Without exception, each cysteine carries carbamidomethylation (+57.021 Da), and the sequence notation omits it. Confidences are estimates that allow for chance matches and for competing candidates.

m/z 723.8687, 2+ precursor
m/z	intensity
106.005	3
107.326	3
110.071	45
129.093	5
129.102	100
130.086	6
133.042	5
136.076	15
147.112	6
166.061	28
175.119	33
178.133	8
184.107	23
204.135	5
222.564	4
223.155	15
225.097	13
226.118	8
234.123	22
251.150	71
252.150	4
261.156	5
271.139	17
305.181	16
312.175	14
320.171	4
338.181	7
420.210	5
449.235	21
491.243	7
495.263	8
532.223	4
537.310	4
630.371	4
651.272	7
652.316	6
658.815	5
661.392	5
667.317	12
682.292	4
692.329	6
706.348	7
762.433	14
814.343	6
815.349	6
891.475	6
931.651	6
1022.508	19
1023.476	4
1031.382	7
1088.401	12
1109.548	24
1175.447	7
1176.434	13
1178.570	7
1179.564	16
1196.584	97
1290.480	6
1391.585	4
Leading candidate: LHSSMETLVHHR
Certainty: 99%
Not ruled out: none found
Mods: none; Chemical formula: C61H99N21O18S; Matched intensity: 51%; Precursor neutral mass: 1445.723 Da; Order taken from the database: L8-V9
Marked peaks: 110.071 -> imm. H, 175.119 -> y1, 223.155 -> a2, 225.097 -> HS internal, 251.150 -> b2, 312.175 -> y2, 320.171 -> b3-H2O, 338.181 -> b3, 449.235 -> y3, 658.815 -> y11-NH3++, 661.392 -> y5, 667.317 -> y11++, 762.433 -> y6, 891.475 -> y7, 1022.508 -> y8, 1109.548 -> y9, 1178.570 -> y10-H2O, 1179.564 -> y10-NH3, 1196.584 -> y10

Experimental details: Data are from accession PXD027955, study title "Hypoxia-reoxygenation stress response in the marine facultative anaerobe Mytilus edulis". Source species: Mytilus edulis. Conditions of this sample: material: digestive gland mitochondria; extract: phosphoprotein enrichment; treatment: hypoxia-reoxygenation (10 min anoxia, 15 min reoxygenation). The peptides come from proteins digested with trypsin. Tandem mass spectra were obtained on Q Exactive.